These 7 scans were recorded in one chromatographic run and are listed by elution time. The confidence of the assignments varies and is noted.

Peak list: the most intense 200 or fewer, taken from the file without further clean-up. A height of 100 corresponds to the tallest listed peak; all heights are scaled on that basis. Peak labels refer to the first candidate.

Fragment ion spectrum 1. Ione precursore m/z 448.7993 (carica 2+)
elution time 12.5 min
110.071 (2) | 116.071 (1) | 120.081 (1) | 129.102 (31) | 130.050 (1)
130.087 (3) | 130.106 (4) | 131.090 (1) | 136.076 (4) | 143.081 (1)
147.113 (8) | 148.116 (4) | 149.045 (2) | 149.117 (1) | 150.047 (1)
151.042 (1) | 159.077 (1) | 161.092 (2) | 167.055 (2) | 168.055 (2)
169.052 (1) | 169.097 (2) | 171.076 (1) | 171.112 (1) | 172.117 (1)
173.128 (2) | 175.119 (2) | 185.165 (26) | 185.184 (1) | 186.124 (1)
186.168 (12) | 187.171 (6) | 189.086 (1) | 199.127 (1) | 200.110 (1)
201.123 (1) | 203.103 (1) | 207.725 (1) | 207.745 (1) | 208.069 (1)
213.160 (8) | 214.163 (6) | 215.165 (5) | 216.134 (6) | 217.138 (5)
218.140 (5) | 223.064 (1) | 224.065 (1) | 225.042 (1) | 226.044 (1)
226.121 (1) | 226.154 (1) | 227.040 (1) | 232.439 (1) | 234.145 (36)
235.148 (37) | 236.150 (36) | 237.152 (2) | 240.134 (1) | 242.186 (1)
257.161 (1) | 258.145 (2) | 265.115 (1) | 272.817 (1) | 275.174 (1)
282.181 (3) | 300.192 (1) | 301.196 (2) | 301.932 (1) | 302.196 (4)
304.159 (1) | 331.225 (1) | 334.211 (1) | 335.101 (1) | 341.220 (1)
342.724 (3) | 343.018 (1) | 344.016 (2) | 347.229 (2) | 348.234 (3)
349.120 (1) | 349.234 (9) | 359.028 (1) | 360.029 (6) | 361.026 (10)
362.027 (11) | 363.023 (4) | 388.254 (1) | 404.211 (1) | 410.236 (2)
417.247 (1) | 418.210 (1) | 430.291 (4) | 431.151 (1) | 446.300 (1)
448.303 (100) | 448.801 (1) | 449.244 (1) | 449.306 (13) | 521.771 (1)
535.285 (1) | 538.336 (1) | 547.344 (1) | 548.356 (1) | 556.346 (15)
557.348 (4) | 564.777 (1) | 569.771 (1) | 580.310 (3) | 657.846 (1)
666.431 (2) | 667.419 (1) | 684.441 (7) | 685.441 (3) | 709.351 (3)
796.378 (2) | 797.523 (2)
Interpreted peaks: 147.113 -> y1 +K, 275.174 -> y2 +Q, 388.254 -> y3 +L, 556.346 -> y5 +PA, 684.441 -> y6 +K, 342.724 -> y6^2+, 797.523 -> y7 +I, 213.160 -> b2 +VI, 129.102 -> y1-H2O, 130.087 -> y1-NH3, 257.161 -> y2-H2O, 258.145 -> y2-NH3, 667.419 -> y6-NH3, 334.211 -> y6-NH3^2+, 185.165 -> a2, 448.801 -> precursor^2+, 282.181 -> int PAL, 130.106 -> y1-H2O iso1, 557.348 -> y5 iso1, 685.441 -> y6 iso1
Candidate: VIKPALQK
P(correct): 90%
Chemical formula: C42H77N11O10
Calculated monoisotopic mass: 895.5855 Da
Organism: Verticillium dahliae
Residues the ladder does not order: P4-A5

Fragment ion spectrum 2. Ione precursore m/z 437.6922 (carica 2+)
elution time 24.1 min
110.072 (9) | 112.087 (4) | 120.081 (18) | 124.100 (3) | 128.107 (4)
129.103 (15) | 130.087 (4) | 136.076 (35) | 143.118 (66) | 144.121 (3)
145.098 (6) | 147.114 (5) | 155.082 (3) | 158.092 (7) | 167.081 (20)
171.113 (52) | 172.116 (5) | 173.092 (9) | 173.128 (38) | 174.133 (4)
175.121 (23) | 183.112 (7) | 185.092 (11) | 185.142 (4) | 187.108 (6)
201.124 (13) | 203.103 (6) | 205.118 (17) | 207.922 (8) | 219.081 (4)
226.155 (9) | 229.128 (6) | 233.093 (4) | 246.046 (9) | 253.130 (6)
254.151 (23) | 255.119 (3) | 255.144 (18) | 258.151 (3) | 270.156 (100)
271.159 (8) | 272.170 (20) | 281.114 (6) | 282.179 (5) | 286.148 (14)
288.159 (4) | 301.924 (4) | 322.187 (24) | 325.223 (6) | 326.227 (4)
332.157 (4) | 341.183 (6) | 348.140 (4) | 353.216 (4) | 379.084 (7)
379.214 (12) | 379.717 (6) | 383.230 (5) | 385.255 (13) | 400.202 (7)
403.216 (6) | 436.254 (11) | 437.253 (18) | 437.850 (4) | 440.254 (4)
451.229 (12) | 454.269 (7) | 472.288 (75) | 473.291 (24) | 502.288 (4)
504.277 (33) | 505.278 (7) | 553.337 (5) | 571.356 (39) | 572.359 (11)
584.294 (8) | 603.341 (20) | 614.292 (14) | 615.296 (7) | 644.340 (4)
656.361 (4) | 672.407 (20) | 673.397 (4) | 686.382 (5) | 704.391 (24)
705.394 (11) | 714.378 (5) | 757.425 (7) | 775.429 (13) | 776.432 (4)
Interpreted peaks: -
Candidate: none found

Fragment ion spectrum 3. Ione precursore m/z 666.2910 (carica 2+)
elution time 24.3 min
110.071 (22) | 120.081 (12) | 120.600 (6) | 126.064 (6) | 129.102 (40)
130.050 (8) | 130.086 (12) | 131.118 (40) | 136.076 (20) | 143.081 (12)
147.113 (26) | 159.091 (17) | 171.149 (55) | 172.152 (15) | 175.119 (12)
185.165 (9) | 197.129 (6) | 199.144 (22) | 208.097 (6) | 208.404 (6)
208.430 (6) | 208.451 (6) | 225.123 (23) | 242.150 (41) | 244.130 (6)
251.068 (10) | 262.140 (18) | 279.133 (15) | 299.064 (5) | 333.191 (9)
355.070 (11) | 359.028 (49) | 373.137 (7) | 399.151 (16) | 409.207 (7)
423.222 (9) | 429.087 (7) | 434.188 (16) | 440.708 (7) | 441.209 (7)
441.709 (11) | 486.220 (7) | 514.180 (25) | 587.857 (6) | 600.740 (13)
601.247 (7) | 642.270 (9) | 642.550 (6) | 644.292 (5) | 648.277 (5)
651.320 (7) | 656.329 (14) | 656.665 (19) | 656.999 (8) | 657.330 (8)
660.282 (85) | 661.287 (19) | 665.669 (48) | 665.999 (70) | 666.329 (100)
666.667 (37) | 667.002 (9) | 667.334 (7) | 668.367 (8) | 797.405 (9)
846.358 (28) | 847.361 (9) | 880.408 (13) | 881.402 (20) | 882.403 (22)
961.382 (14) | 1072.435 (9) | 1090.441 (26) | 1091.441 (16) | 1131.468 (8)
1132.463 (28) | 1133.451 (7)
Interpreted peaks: 147.113 -> y1 +K, 262.140 -> y2 +D, 434.188 -> y4 +GD, 660.282 -> y6 +PE, 846.358 -> y7 +W, 961.382 -> y8 +D, 1090.441 -> y9 +E, 242.150 -> b2 +LQ, 486.220 -> b4 +ED, 129.102 -> y1-H2O, 130.086 -> y1-NH3, 244.130 -> y2-H2O, 642.270 -> y6-H2O, 1072.435 -> y9-H2O, 600.740 -> y10-H2O^2+, 225.123 -> b2-NH3, 373.137 -> int QED, 399.151 -> int PEGD, 514.180 -> int PEGDD, 159.091 -> immonium W, 661.287 -> y6 iso1, 847.361 -> y7 iso1, 1091.441 -> y9 iso1
Candidate: LQEDWPEGDDK
P(correct): 99%
Chemical formula: C57H82N14O23
Calculated monoisotopic mass: 1330.5677 Da
Residues the ladder does not order: L1-Q2, P6-E7, G8-D9

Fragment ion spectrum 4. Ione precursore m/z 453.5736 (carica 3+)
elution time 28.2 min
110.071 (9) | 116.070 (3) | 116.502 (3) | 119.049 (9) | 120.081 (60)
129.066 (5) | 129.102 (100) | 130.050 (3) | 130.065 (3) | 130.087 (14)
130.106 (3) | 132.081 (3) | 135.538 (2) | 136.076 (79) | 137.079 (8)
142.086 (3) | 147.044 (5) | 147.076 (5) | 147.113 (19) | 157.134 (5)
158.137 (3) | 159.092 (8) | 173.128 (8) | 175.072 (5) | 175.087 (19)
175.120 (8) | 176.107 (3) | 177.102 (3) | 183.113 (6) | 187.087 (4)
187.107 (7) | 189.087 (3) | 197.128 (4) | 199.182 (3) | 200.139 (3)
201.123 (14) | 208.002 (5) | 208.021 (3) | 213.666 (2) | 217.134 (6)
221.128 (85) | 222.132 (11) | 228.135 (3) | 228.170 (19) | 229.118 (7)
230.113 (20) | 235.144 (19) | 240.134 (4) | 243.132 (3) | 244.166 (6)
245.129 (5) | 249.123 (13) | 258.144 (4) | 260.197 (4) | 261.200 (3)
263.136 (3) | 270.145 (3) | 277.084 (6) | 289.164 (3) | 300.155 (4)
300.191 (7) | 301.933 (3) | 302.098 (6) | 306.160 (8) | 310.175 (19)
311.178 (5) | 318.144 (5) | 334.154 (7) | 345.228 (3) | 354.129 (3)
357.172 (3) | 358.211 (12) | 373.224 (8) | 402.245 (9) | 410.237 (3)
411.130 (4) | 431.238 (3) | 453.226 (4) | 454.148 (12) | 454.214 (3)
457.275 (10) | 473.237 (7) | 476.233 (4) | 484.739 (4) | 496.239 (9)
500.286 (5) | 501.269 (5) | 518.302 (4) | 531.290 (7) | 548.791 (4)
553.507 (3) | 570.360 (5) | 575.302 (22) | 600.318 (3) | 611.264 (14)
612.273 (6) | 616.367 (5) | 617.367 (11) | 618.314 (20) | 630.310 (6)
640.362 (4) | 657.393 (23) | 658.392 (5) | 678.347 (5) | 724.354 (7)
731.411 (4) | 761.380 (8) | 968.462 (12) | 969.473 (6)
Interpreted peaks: 147.113 -> y1 +K, 310.175 -> y2 +Y, 496.239 -> y4 +GE, 611.264 -> y5 +D, 724.354 -> y6 +L, 968.462 -> y8 +PF, 484.739 -> y8^2+, 548.791 -> y9^2+ +K, 263.136 -> b2 +YV, 129.102 -> y1-H2O, 130.087 -> y1-NH3, 147.076 -> y2-NH3^2+, 476.233 -> y8-NH3^2+, 245.129 -> b2-H2O, 373.224 -> b3-H2O, 731.411 -> b6-NH3, 235.144 -> a2, 302.098 -> int DGE, 358.211 -> int PFL, 473.237 -> int PFLD, 120.081 -> immonium F, 136.076 -> immonium Y, 137.079 -> immonium Y iso1, 311.178 -> y2 iso1, 612.273 -> y5 iso1, 969.473 -> y8 iso1
Candidate: YVKPFLDGEYK
P(correct): 95%
Chemical formula: C66H95N13O18
Calculated monoisotopic mass: 1357.6918 Da
Organism: Verticillium dahliae
Residues the ladder does not order: Y1-V2, P4-F5, G8-E9

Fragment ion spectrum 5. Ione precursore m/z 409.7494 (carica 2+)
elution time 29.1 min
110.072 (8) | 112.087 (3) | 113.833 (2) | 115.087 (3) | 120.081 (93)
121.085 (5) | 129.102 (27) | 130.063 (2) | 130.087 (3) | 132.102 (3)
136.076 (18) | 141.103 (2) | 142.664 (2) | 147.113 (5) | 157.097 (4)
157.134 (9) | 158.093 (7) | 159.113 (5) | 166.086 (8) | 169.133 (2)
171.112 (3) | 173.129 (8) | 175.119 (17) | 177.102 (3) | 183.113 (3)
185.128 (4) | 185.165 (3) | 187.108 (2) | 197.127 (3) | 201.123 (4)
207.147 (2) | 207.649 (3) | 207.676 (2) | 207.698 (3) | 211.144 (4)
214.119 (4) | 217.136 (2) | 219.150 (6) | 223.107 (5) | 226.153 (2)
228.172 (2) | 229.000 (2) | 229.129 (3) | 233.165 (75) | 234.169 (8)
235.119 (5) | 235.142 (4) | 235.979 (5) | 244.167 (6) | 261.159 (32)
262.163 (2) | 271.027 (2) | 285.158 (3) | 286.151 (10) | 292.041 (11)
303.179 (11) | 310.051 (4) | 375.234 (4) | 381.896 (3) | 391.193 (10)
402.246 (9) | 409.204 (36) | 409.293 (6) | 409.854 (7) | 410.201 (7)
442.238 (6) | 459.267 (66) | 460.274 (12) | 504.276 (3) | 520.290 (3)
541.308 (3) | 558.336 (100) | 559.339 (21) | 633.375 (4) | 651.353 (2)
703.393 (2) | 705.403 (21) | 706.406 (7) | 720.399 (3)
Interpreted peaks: 175.119 -> y1 +R, 303.179 -> y3 +GA, 402.246 -> y4 +V, 459.267 -> y5 +G, 558.336 -> y6 +V, 705.403 -> y7 +F, 261.159 -> b2 +LF, 158.093 -> y1-NH3, 229.129 -> y2-NH3, 286.151 -> y3-NH3, 442.238 -> y5-NH3, 541.308 -> y6-NH3, 233.165 -> a2, 129.102 -> int VG-CO, 157.097 -> int VG, 214.119 -> int GVG, 285.158 -> int GVGA, 112.087 -> immonium R-NH3, 120.081 -> immonium F, 121.085 -> immonium F iso1, 234.169 -> a2 iso1, 262.163 -> b2 iso1, 460.274 -> y5 iso1, 559.339 -> y6 iso1, 706.406 -> y7 iso1
Candidate: LFVGVGAR
P(correct): 95%
Chemical formula: C38H63N11O9
Calculated monoisotopic mass: 817.4810 Da
Residues the ladder does not order: G6-A7

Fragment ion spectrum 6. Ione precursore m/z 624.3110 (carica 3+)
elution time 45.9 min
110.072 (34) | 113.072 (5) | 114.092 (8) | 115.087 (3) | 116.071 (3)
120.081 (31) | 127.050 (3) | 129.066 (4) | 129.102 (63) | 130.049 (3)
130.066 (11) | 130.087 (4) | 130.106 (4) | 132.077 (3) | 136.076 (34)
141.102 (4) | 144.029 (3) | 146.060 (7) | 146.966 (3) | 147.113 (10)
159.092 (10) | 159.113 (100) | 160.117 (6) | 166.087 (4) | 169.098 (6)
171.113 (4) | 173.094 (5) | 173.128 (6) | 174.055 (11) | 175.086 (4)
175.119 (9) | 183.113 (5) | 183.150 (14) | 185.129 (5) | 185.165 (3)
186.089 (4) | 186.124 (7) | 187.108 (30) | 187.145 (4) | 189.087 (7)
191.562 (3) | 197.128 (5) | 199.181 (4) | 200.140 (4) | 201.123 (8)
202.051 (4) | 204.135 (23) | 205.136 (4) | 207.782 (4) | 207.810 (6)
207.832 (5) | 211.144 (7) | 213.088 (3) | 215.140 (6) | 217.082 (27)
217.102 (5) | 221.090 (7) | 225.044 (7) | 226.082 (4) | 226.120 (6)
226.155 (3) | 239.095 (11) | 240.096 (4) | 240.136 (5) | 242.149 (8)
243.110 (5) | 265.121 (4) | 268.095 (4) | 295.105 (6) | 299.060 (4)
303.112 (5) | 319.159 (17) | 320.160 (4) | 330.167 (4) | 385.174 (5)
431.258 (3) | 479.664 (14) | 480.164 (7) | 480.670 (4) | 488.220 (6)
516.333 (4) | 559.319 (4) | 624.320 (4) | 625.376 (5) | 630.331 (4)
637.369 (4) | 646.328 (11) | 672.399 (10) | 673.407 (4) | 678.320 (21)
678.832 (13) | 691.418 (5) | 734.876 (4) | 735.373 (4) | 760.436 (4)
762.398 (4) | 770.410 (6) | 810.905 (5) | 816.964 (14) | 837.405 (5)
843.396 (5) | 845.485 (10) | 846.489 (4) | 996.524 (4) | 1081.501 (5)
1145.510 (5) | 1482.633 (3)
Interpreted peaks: -
Candidate: no confident match

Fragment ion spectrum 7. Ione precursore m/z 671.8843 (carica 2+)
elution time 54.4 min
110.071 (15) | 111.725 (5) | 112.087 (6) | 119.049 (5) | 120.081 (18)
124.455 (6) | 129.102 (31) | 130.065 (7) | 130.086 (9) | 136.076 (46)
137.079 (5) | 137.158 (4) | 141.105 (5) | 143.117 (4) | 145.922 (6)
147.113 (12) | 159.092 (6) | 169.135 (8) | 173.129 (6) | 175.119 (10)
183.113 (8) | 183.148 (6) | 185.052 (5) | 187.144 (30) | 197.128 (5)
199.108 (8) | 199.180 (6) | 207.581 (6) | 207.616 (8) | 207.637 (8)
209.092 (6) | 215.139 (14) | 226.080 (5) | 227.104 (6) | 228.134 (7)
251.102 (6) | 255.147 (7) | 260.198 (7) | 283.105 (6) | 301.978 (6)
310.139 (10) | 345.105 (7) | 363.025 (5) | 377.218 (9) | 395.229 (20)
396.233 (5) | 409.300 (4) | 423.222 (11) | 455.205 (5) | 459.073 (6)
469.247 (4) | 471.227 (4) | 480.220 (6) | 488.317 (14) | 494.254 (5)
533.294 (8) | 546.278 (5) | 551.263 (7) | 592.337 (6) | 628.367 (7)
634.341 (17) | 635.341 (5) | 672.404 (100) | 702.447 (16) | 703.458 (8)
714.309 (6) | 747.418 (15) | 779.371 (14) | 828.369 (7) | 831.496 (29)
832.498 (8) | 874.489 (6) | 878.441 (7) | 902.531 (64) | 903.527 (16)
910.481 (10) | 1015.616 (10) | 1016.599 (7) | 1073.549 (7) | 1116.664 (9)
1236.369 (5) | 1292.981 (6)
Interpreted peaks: 175.119 -> y1 +R, 488.317 -> y4 +SIL, 702.447 -> y6 +TI, 831.496 -> y7 +E, 902.531 -> y8 +A, 1015.616 -> y9 +I, 1116.664 -> y10 +T, 227.104 -> b2 +EP, 209.092 -> b2-H2O, 310.139 -> b3-H2O, 423.222 -> b4-H2O, 494.254 -> b5-H2O, 199.108 -> a2, 112.087 -> immonium R-NH3, 832.498 -> y7 iso1, 903.527 -> y8 iso1
Candidate: EPTIAETISILR
P(correct): 99%
Chemical formula: C59H103N15O20
Calculated monoisotopic mass: 1341.7504 Da
Organism: Verticillium dahliae
Residues the ladder does not order: E1-P2, T7-I8, S9-L11

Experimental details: Digestion was done with trypsin. The spectra come from Q Exactive, and fragmentation was by HCD.